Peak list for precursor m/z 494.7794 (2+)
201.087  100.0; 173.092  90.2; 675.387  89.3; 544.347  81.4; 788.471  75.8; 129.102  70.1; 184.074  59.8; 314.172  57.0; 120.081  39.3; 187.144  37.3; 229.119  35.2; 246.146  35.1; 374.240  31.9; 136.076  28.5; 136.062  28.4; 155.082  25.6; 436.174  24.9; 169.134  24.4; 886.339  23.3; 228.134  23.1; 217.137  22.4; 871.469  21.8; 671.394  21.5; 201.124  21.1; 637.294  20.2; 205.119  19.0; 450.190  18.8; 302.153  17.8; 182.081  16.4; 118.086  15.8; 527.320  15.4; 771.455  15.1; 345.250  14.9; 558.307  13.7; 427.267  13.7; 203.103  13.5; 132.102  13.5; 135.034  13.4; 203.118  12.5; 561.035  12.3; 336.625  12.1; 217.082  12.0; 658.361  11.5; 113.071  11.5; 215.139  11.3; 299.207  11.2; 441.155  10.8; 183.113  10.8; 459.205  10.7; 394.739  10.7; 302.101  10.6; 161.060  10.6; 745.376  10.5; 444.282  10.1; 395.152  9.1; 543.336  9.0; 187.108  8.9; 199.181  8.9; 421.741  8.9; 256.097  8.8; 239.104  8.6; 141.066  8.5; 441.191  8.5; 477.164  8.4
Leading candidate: AELMGLKQV
Estimated probability: 0.99
Close rivals: none
Mods: none; Formula: C43H77N11O13S; Mass error: +2.0 ppm; Source protein: Nurim (NRM, Q8IXM6); Position in protein: 162-170; Taxon: Homo sapiens
Fragment ions:
118.086  y1
173.092  a2
201.087  b2
228.134  y2-18
229.119  y2-17
246.146  y2
299.207  int(GLK)
302.153  int(LMG)
314.172  b3
374.240  y3
394.739  y7(2+)
427.267  int(GLKQ)
527.320  y5-17
544.347  y5
658.361  y6-17
675.387  y6
788.471  y7
871.469  b8

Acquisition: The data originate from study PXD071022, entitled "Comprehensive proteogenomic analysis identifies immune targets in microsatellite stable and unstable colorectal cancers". The sample was obtained from Homo sapiens. Sample details: material: primary tumor tissue (large intestine); clinical group: mucinous adenocarcinoma; extract: HLA class I peptides (W6/32 immunoprecipitation). The analysis was done without digesting the sample with a protease. Run on Orbitrap Ascend.